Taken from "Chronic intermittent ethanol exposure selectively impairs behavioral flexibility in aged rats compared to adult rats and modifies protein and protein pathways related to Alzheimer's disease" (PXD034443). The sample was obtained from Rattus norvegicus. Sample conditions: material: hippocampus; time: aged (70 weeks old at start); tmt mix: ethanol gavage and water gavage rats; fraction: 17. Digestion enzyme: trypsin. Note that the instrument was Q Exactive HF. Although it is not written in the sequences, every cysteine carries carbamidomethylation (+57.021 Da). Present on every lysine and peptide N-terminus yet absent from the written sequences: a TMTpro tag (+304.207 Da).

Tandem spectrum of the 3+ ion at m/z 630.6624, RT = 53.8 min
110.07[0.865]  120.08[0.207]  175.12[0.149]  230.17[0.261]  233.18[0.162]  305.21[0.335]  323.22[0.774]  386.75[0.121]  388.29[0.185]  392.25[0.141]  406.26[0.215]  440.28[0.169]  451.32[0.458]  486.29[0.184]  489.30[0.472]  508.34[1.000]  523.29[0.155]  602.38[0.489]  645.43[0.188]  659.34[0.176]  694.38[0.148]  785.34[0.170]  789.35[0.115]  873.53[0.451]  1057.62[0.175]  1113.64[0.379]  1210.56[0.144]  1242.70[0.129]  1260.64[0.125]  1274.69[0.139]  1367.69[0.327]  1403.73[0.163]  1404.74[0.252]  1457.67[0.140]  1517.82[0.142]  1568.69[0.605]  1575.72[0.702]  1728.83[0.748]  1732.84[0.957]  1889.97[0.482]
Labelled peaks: none made
Top candidate: unknown
Observed mass: 1888.965 Da